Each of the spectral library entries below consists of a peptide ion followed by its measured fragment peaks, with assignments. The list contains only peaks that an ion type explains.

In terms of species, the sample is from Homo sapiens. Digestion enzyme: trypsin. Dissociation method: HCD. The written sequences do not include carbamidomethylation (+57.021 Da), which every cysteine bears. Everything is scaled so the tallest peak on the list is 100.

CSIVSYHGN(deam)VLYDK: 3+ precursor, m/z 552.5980
110.072 53 Imm-H
129.102 26 y1-H2O
130.086 21 y1-NH3
133.043 57 a1
136.076 39 Imm-Y
147.113 40 y1
173.128 14 internal SI-CO
185.165 15 internal IV-CO
201.123 18 internal SI
213.161 4 internal IV
220.075 49 a2
230.060 18 b2-H2O
248.070 47 b2
262.140 34 y2
301.130 7 internal YH
343.143 37 b3-H2O
361.155 18 b3
425.203 23 y3
473.736 44 y8²⁺
501.212 5 b9-H2O²⁺
538.288 15 y4
546.594 18 precursor-H2O³⁺
550.743 6 b10-H2O²⁺
555.266 13 y9²⁺
598.782 73 y10²⁺
637.354 6 y5
648.316 100 y11²⁺
704.859 50 y12²⁺
748.377 37 y13²⁺
809.404 52 y7
946.465 33 y8
1109.523 5 y9
1196.557 18 y10
Reliability: high, 99%